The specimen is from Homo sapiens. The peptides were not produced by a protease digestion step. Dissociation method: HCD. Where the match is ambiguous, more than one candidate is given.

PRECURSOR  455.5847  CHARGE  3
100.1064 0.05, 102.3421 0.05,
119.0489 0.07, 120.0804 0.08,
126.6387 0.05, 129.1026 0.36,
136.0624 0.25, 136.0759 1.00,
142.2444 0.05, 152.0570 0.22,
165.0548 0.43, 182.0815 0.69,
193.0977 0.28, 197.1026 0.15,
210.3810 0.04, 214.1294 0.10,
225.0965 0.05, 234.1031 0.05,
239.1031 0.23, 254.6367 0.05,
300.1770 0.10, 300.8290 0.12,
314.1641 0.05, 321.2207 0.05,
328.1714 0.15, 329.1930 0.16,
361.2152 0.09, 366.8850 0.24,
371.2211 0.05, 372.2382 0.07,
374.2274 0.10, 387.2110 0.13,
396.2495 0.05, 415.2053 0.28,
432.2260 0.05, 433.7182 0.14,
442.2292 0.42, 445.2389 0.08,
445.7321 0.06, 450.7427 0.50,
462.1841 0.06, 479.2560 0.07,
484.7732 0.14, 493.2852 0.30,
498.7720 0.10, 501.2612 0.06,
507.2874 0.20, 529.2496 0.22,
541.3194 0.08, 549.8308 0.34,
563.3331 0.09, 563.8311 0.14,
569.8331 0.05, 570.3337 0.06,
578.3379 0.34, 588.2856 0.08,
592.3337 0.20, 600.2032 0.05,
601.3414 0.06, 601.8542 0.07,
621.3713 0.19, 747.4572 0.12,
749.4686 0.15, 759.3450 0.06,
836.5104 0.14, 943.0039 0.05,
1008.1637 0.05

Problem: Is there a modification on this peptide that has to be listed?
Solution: No modifications to list.

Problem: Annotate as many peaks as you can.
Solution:
  136.08 Imm-Y
  182.08 y1
  197.10 b2-NH3
  214.13 b2
  239.10 y2
  300.18 a3
  328.17 b3
  372.24 SKR internal
  387.21 a4
  415.21 b4
  442.23 b8-NH3++
  450.74 b8++
  498.77 b9-NH3++
  507.29 b9++
  529.25 b5
  563.83 b10++
  592.33 b11++
  621.37 y5
  749.47 y6
  836.51 y7

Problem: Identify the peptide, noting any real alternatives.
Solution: {"GRNSNSKRLLGY": "99%"}